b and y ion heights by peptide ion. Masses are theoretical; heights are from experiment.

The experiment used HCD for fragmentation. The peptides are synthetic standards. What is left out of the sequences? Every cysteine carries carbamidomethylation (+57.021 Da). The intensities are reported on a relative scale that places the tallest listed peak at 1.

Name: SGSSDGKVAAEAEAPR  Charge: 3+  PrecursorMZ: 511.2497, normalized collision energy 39
145.06 (I=0.450) <b_2>
175.12 (I=0.456) <y_1>
232.09 (I=0.131) <b_3>
272.17 (I=0.375) <y_2>
343.21 (I=0.668) <y_3>
372.19 (I=0.048) <y_7 2+>
434.15 (I=0.044) <b_5>
472.25 (I=0.592) <y_4>
521.29 (I=0.059) <y_10 2+>
543.29 (I=1.000) <y_5>
549.80 (I=0.080) <y_11 2+>
619.27 (I=0.078) <b_7>
650.83 (I=0.079) <y_13 2+>
672.33 (I=0.553) <y_6>
679.32 (I=0.045) <b_15 2+>
718.34 (I=0.077) <b_8>
743.37 (I=0.579) <y_7>
789.37 (I=0.090) <b_9>
814.41 (I=0.981) <y_8>
860.41 (I=0.073) <b_10>
913.47 (I=0.513) <y_9>
1098.59 (I=0.038) <y_11>

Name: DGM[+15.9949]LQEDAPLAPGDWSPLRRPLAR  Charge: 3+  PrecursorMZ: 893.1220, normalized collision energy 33
175.12 (I=0.344) <y_1>
320.09 (I=0.871) <b_3>
433.18 (I=0.193) <b_4>
456.29 (I=0.130) <y_4>
626.38 (I=1.000) <y_10 2+>
760.93 (I=0.407) <y_13 2+>
796.44 (I=0.199) <y_14 2+>
901.51 (I=0.950) <y_16 2+>
937.03 (I=0.832) <y_17 2+>
994.54 (I=0.389) <y_18 2+>
1059.07 (I=0.385) <y_19 2+>
1123.10 (I=0.289) <y_20 2+>

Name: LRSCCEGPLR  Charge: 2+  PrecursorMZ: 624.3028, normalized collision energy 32
175.12 (I=0.988) <y_1>
270.19 (I=0.163) <b_2>
385.26 (I=0.117) <y_3>
432.18 (I=0.116) <b_7 2+>
442.28 (I=1.000) <y_4>
517.26 (I=0.085) <b_4>
677.29 (I=0.082) <b_5>
731.35 (I=0.148) <y_6>
806.33 (I=0.696) <b_6>
863.35 (I=0.592) <b_7>
891.38 (I=0.221) <y_7>
960.40 (I=0.111) <b_8>
978.41 (I=0.887) <y_8>
1073.49 (I=0.434) <b_9>

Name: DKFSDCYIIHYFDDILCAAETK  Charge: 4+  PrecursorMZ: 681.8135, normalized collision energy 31
147.11 (I=0.042) <y_1>
244.13 (I=0.045) <b_2>
248.16 (I=0.135) <y_2>
340.16 (I=0.125) <y_6 2+>
377.20 (I=0.058) <y_3>
391.20 (I=0.027) <b_3>
396.70 (I=0.121) <y_7 2+>
448.24 (I=0.140) <y_4>
519.28 (I=0.331) <y_5>
593.26 (I=0.044) <b_5>
640.29 (I=0.075) <b_10 2+>
679.31 (I=0.821) <y_6>
721.82 (I=0.059) <b_11 2+>
753.29 (I=0.030) <b_6>
792.39 (I=0.273) <y_7>
852.87 (I=0.071) <b_13 2+>
910.39 (I=1.000) <b_14 2+>
916.35 (I=0.037) <b_7>
966.93 (I=0.316) <b_15 2+>
1023.47 (I=0.056) <b_16 2+>
1029.43 (I=0.043) <b_8>
1142.52 (I=0.042) <b_9>
1279.58 (I=0.028) <b_10>

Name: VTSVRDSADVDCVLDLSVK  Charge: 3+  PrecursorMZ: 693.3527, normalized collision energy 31
147.11 (I=0.319) <y_1>
201.12 (I=0.423) <b_2>
246.18 (I=0.152) <y_2>
333.21 (I=0.161) <y_3>
446.30 (I=0.222) <y_4>
466.23 (I=0.277) <b_9 2+>
524.77 (I=0.106) <y_9 2+>
561.32 (I=0.436) <y_5>
573.28 (I=0.107) <b_11 2+>
653.29 (I=0.126) <b_12 2+>
674.41 (I=0.899) <y_6>
773.48 (I=0.353) <y_7>
816.42 (I=0.188) <b_8>
931.45 (I=1.000) <b_9>
933.51 (I=0.365) <y_8>
939.47 (I=0.443) <y_17 2+>
989.99 (I=0.335) <y_18 2+>
1030.52 (I=0.238) <b_10>
1048.53 (I=0.566) <y_9>
1145.54 (I=0.273) <b_11>

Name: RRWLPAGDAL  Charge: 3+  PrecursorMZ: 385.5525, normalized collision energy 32
132.10 (I=0.208) <y_1>
157.11 (I=0.014) <b_2 2+>
203.14 (I=0.021) <y_2>
306.69 (I=0.049) <b_4 2+>
313.21 (I=0.009) <b_2>
355.22 (I=0.022) <b_5 2+>
390.74 (I=0.035) <b_6 2+>
419.25 (I=0.078) <b_7 2+>
476.76 (I=1.000) <b_8 2+>
499.29 (I=0.015) <b_3>
512.28 (I=0.019) <b_9 2+>
612.37 (I=0.008) <b_4>

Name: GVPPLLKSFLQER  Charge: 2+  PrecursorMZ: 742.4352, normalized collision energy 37
157.10 (I=0.033) <b_2>
175.12 (I=0.162) <y_1>
254.15 (I=0.026) <b_3>
304.16 (I=0.022) <y_2>
432.22 (I=0.040) <y_3>
454.25 (I=0.044) <y_7 2+>
510.80 (I=0.066) <y_8 2+>
545.30 (I=0.054) <y_4>
567.34 (I=0.050) <y_9 2+>
615.86 (I=0.501) <y_10 2+>
655.38 (I=0.051) <b_12 2+>
664.39 (I=1.000) <y_11 2+>
692.37 (I=0.111) <y_5>
779.40 (I=0.562) <y_6>
907.50 (I=0.477) <y_7>
1020.58 (I=0.348) <y_8>
1133.67 (I=0.180) <y_9>
1230.72 (I=0.499) <y_10>
1327.77 (I=0.082) <y_11>

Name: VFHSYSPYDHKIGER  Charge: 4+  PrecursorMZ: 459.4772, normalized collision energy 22
175.12 (I=0.011) <y_1>
247.14 (I=0.023) <b_2>
247.15 (I=0.023) <y_6 3+>
301.68 (I=0.012) <y_5 2+>
304.16 (I=0.021) <y_2>
317.65 (I=0.016) <b_5 2+>
361.17 (I=0.116) <b_6 2+>
370.21 (I=0.268) <y_6 2+>
372.19 (I=0.426) <y_9 3+>
384.20 (I=0.024) <b_3>
401.20 (I=0.095) <y_10 3+>
409.70 (I=0.072) <b_7 2+>
427.73 (I=0.163) <y_7 2+>
471.24 (I=0.045) <b_4>
474.27 (I=0.060) <y_4>
509.26 (I=0.208) <y_8 2+>
530.25 (I=0.194) <y_13 3+>
557.79 (I=1.000) <y_9 2+>
579.28 (I=0.359) <y_14 3+>
601.30 (I=0.177) <y_10 2+>
634.30 (I=0.052) <b_5>
721.33 (I=0.170) <b_6>
726.35 (I=0.058) <y_12 2+>

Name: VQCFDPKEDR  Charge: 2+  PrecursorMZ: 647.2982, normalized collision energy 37
175.12 (I=0.197) <y_1>
228.13 (I=0.178) <b_2>
290.15 (I=0.126) <y_2>
322.67 (I=0.135) <y_5 2+>
388.16 (I=0.053) <b_3>
419.19 (I=0.050) <y_3>
453.72 (I=0.009) <y_7 2+>
533.73 (I=0.034) <y_8 2+>
547.28 (I=0.034) <y_4>
597.76 (I=0.008) <y_9 2+>
644.34 (I=1.000) <y_5>
759.36 (I=0.082) <y_6>
906.43 (I=0.091) <y_7>
1066.46 (I=0.190) <y_8>
1194.52 (I=0.006) <y_9>

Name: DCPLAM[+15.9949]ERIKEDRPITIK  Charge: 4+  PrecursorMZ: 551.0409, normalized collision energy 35
147.11 (I=0.434) <y_1>
260.20 (I=0.073) <y_2>
276.06 (I=0.383) <b_2>
361.24 (I=0.015) <y_3>
364.24 (I=0.050) <y_6 2+>
421.76 (I=0.126) <y_7 2+>
486.28 (I=0.038) <y_8 2+>
548.97 (I=0.014) <y_13 3+>
571.38 (I=0.016) <y_5>
572.65 (I=0.129) <y_14 3+>
610.35 (I=0.162) <y_15 3+>
642.70 (I=1.000) <y_16 3+>
684.92 (I=0.018) <y_11 2+>
727.48 (I=0.023) <y_6>
749.44 (I=0.013) <y_12 2+>
822.96 (I=0.017) <y_13 2+>
858.48 (I=0.215) <y_14 2+>
915.02 (I=0.108) <y_15 2+>

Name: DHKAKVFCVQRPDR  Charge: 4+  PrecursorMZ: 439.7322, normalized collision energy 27
175.12 (I=0.233) <y_1>
253.09 (I=0.364) <b_2>
290.66 (I=0.125) <b_5 2+>
340.20 (I=0.155) <b_6 2+>
359.85 (I=0.046) <y_8 3+>
381.19 (I=0.033) <b_3>
385.72 (I=0.112) <y_6 2+>
392.87 (I=0.039) <y_9 3+>
413.73 (I=0.111) <b_7 2+>
435.57 (I=0.044) <y_10 3+>
452.23 (I=0.047) <b_4>
457.24 (I=0.038) <b_11 3+>
459.25 (I=0.134) <y_11 3+>
465.73 (I=0.506) <y_7 2+>
493.75 (I=0.043) <b_8 2+>
501.95 (I=0.639) <y_12 3+>
527.94 (I=0.065) <b_13 3+>
539.27 (I=1.000) <y_8 2+>
547.63 (I=0.032) <y_13 3+>
580.32 (I=0.058) <b_5>
588.80 (I=0.402) <y_9 2+>
652.85 (I=0.072) <y_10 2+>
688.37 (I=0.107) <y_11 2+>

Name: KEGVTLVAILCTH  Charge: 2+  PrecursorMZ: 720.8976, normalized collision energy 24
156.08 (I=1.000) <y_1>
257.12 (I=0.406) <y_2>
258.14 (I=0.134) <b_2>
414.23 (I=0.287) <b_4>
417.16 (I=0.389) <y_3>
515.28 (I=0.114) <b_5>
530.24 (I=0.456) <y_4>
628.37 (I=0.236) <b_6>
643.32 (I=0.270) <y_5>
714.36 (I=0.719) <y_6>
727.43 (I=0.450) <b_7>
798.47 (I=0.211) <b_8>
813.43 (I=0.333) <y_7>
911.56 (I=0.318) <b_9>
926.51 (I=0.182) <y_8>
1024.64 (I=0.209) <b_10>
1027.56 (I=0.416) <y_9>
1183.65 (I=0.266) <y_11>
1184.67 (I=0.234) <b_11>
1285.72 (I=0.227) <b_12>
1312.69 (I=0.183) <y_12>

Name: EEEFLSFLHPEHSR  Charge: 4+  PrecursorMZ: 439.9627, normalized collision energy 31
175.12 (I=0.083) <y_1>
200.11 (I=0.014) <y_3 2+>
254.79 (I=0.018) <y_6 3+>
259.09 (I=0.078) <b_2>
262.15 (I=0.028) <y_2>
292.49 (I=0.019) <y_7 3+>
313.16 (I=0.146) <y_5 2+>
341.51 (I=0.034) <y_8 3+>
370.52 (I=0.046) <y_9 3+>
381.69 (I=0.428) <y_6 2+>
388.14 (I=0.110) <b_3>
399.21 (I=0.096) <y_3>
408.22 (I=0.013) <y_10 3+>
438.23 (I=0.175) <y_7 2+>
511.76 (I=0.217) <y_8 2+>
528.24 (I=0.045) <b_13 3+>
528.25 (I=0.045) <y_4>
535.20 (I=0.039) <b_4>
555.28 (I=0.760) <y_9 2+>
611.82 (I=0.143) <y_10 2+>
625.31 (I=1.000) <y_5>
685.35 (I=0.013) <y_11 2+>
762.36 (I=0.143) <y_6>
875.45 (I=0.040) <y_7>

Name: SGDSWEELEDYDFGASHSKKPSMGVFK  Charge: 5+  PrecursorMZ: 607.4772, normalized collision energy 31
145.06 (I=0.055) <b_2>
147.11 (I=0.218) <y_1>
197.13 (I=0.167) <y_3 2+>
260.09 (I=0.108) <b_3>
294.18 (I=0.172) <y_2>
347.12 (I=0.104) <b_4>
383.20 (I=0.104) <y_7 2+>
447.25 (I=0.050) <y_8 2+>
450.27 (I=0.030) <y_4>
487.59 (I=0.130) <y_14 3+>
533.20 (I=0.143) <b_5>
536.62 (I=0.315) <y_15 3+>
554.81 (I=0.040) <y_10 2+>
574.96 (I=0.302) <y_16 3+>
623.34 (I=0.092) <y_11 2+>
629.31 (I=0.227) <y_17 3+>
662.24 (I=0.178) <b_6>
666.86 (I=0.196) <y_12 2+>
667.66 (I=0.215) <y_18 3+>
702.38 (I=0.170) <y_13 2+>
710.67 (I=0.109) <y_19 3+>
730.89 (I=1.000) <y_14 2+>
765.40 (I=0.423) <y_7>
791.28 (I=0.361) <b_7>
804.42 (I=0.685) <y_15 2+>
861.94 (I=0.673) <y_16 2+>
893.49 (I=0.087) <y_8>
943.47 (I=0.224) <y_17 2+>
1000.98 (I=0.155) <y_18 2+>